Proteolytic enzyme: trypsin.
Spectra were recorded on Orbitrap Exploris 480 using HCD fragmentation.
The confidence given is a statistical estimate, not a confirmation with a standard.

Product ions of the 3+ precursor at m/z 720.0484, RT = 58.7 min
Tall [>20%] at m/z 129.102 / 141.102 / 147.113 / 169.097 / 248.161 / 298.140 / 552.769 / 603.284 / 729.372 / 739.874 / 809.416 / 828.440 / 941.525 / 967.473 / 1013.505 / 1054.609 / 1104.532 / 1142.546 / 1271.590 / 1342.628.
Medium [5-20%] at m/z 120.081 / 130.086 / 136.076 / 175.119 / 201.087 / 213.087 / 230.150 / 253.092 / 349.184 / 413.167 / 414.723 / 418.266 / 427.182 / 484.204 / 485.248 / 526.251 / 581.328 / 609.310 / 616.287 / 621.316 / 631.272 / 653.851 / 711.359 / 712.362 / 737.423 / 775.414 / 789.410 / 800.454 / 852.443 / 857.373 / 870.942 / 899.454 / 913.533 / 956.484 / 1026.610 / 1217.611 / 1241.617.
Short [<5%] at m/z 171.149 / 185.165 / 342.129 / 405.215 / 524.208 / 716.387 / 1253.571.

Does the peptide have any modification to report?
Yes (deamidation on N12).

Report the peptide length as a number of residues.
It contains 19 residues.

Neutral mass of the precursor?
A neutral mass of 2157.123 Da follows from (m/z − 1.00728) × 3.

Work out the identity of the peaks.
| m/z | ion |
|---|---|
| 147.113 | y1 |
| 248.161 | y2 |
| 418.266 | y4 |
| 581.328 | y5 |
| 737.423 | y7 |
| 852.443 | y8 |
| 967.473 | y9 |
| 1104.532 | y10 |
| 552.769 | y10++ |
| 1217.611 | y11 |
| 609.310 | y11++ |
| 485.248 | b4 |
| 616.287 | b5 |
| 729.372 | b6 |
| 828.440 | b7 |
| 414.723 | b7++ |
| 941.525 | b8 |
| 1054.609 | b9 |
| 653.851 | b11++ |
| 711.359 | b12++ |
| 739.874 | b13++ |
| 789.410 | b14++ |
| 870.942 | b15++ |
| 899.454 | b16++ |
| 129.102 | y1-H2O |
| 130.086 | y1-NH3 |
| 230.150 | y2-H2O |
| 913.533 | a8 |
| 1026.610 | a9 |
| 253.092 | int. HD |
| 136.076 | imm(Y) |

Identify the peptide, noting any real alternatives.
RNVDMLVILHDN[Deamidated]GVYGLTK
Confidence in the match: 0.99

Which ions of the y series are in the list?
y1, y2, y4, y5, y7, y8, y9, y10 and y11.